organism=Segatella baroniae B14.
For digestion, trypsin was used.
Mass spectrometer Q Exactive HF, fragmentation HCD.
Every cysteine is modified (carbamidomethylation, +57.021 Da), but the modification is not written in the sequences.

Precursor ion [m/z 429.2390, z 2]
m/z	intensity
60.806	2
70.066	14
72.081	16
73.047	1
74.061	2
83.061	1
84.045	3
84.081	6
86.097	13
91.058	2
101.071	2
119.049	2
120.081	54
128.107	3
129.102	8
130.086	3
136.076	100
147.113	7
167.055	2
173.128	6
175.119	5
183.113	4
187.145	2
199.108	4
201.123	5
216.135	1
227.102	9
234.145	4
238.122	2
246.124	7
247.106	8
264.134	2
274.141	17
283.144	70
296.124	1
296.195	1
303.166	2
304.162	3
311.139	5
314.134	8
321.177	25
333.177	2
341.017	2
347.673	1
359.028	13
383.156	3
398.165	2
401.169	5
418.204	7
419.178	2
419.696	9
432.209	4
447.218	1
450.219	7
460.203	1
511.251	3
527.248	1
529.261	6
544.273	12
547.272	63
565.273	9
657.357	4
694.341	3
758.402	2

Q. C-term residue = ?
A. Lysine, symbol K.

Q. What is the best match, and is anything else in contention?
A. VTLPNGEK - 99%

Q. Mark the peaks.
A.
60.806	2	?
70.066	14	immonium P
72.081	16	immonium V
73.047	1	?
74.061	2	immonium T
83.061	1	?
84.045	3	immonium E-H2O
84.081	6	immonium K-NH3
86.097	13	immonium L/I
91.058	2	?
101.071	2	?
119.049	2	?
120.081	54	?
128.107	3	?
129.102	8	y1-H2O
130.086	3	y1-NH3
136.076	100	?
147.113	7	y1
167.055	2	?
173.128	6	a2
175.119	5	?
183.113	4	b2-H2O
187.145	2	?
199.108	4	?
201.123	5	b2
216.135	1	?
227.102	9	?
234.145	4	?
238.122	2	?
246.124	7	?
247.106	8	?
264.134	2	?
274.141	17	?
283.144	70	?
296.124	1	?
296.195	1	b3-H2O
303.166	2	?
304.162	3	?
311.139	5	?
314.134	8	?
321.177	25	?
333.177	2	y3
341.017	2	?
347.673	1	?
359.028	13	?
383.156	3	?
398.165	2	?
401.169	5	?
418.204	7	?
419.178	2	?
419.696	9	?
432.209	4	?
447.218	1	y4
450.219	7	?
460.203	1	?
511.251	3	?
527.248	1	y5-NH3
529.261	6	?
544.273	12	y5
547.272	63	?
565.273	9	?
657.357	4	y6
694.341	3	b7-NH3
758.402	2	y7

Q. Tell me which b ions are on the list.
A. b2.

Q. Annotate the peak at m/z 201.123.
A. m/z 201.123 is identified as b2, representing the first 2 residues (VT), charge 1+.

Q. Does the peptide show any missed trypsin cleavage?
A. Zero missed sites.

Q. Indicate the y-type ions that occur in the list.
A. y1, y3, y4, y5, y6 and y7.